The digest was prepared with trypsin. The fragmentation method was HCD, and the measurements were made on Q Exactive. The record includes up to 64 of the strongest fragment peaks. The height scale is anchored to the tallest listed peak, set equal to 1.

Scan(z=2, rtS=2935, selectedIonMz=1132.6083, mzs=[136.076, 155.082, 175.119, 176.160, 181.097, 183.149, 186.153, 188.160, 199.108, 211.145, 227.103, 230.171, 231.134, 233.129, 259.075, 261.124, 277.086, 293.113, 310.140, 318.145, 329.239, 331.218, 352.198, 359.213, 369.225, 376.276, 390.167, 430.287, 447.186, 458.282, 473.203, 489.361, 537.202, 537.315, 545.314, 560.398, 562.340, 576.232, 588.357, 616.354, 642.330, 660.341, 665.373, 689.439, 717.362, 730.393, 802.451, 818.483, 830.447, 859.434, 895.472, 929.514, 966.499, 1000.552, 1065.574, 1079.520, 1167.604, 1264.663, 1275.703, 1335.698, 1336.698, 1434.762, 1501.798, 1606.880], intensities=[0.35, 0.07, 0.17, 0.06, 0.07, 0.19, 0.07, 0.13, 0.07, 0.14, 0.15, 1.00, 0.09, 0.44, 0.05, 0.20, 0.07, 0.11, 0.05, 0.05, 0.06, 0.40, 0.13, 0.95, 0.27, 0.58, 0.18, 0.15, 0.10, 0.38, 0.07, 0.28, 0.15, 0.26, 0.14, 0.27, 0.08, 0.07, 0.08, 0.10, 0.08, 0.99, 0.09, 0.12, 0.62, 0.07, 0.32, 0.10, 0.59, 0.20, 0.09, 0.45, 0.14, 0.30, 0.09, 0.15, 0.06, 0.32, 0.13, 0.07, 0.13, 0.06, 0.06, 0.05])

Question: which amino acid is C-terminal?
Lysine [K].

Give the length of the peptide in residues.
The peptide is 17 residues long.

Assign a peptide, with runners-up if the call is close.
1) [+229.1629]-EVSDGIVAPGYEEEALK[+229.1629] - 0.99

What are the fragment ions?
376.276 is y_1 | 489.361 is y_2 | 560.398 is y_3 | 689.439 is y_4 | 818.483 is y_5 | 1167.604 is y_8 | 1264.663 is y_9 | 1335.698 is y_10 | 1434.762 is y_11 | 359.213 is b_1 | 458.282 is b_2 | 545.314 is b_3 | 660.341 is b_4 | 717.362 is b_5 | 830.447 is b_6 | 929.514 is b_7 | 1000.552 is b_8 | 642.330 is b_4-H2O | 331.218 is a_1 | 430.287 is a_2 | 802.451 is a_6 | 155.082 is internal PG | 293.113 is internal YE | 318.145 is internal PGY | 447.186 is internal PGYE | 576.232 is internal PGYEE | 136.076 is Imm-Y | 230.171 is cleaved tag

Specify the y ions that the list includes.
y1, y2, y3, y4, y5, y8, y9, y10 and y11.

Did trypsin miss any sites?
It has none.